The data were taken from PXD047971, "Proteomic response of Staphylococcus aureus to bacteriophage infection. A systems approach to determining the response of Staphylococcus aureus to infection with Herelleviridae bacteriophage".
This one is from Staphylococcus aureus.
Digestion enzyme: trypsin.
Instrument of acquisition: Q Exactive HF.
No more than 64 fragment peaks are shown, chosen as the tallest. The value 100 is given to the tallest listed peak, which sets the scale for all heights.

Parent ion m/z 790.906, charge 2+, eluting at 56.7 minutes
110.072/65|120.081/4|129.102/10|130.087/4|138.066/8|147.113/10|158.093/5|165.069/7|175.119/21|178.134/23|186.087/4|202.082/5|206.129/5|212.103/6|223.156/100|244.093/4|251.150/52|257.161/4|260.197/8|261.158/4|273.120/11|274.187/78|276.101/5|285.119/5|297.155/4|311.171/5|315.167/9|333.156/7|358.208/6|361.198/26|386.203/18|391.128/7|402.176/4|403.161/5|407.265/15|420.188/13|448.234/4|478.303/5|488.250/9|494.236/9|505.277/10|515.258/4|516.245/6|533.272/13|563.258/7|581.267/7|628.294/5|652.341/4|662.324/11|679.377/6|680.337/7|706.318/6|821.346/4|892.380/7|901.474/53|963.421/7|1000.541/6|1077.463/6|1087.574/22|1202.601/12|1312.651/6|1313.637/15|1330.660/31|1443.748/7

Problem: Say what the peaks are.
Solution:
223.16,a2
274.19,y2
110.07,imm(H)
901.47,y8
251.15,b2
1330.66,y12
361.20,b3-H2O
1087.57,y10
175.12,y1
1313.64,y12-NH3
1202.60,y11
662.32,b6-H2O
315.17,int NVT
494.24,b4
1443.75,y13
680.34,b6
563.26,b5-H2O
581.27,b5
1312.65,y12-H2O
212.10,int PN
1000.54,y9
158.09,y1-NH3
311.17,int VPN
628.29,int PNVTTD
244.09,int QD
652.34,a6
257.16,y2-NH3
297.16,int NVT-H2O

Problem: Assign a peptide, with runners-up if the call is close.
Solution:
#1 HIQDSVPNVTTDVR, 0.99
Likely interfering peptide: M[Oxidation]QDLNAADEEAAMR, 2+, precursor 790.84. Ions: b2 276.10, b3 391.13, y4 448.23, y6 706.32, y7 821.35, y8 892.38, y9 963.42, y10 1077.46